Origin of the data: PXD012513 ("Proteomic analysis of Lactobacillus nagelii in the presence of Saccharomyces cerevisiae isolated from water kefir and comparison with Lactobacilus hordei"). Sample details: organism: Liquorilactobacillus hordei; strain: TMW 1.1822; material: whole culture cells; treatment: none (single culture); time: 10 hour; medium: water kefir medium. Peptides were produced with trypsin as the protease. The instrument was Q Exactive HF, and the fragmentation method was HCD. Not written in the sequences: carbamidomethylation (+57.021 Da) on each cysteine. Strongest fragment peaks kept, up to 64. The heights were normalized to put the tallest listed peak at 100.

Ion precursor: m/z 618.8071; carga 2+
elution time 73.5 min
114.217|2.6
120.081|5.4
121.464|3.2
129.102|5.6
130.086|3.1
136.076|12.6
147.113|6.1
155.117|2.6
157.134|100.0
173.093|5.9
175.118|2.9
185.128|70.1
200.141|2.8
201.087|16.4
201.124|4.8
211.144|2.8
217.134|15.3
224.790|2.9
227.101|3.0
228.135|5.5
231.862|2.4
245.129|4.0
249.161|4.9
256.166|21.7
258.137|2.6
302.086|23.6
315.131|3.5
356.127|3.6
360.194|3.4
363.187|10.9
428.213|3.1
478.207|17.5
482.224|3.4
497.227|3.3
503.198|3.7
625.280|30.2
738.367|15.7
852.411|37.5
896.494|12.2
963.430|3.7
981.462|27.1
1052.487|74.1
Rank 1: ALAENLFDSEK
Reliability: high
Modifications: none | Formula: C54H85N13O20 | Share of listed intensity explained: 77% | Bond coverage: 7 of 10 | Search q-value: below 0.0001 | Residues the ladder does not order: A1-L2, F7-D8, S9-E10
Matched peaks: 120.08 (imm F); 129.10 (y(1)-H2O); 130.09 (y(1)-NH3); 147.11 (y(1)); 157.13 (a(2)); 173.09 (AE-CO internal); 185.13 (b(2)); 200.14 (NL-CO internal); 201.09 (AE internal); 228.14 (NL internal); 256.17 (b(3)); 315.13 (AEN internal); 363.19 (y(3)); 428.21 (LAEN internal); 482.22 (b(5)-NH3); 625.28 (y(5)); 738.37 (y(6)); 852.41 (y(7)); 963.43 (y(8)-H2O); 981.46 (y(8)); 1052.49 (y(9))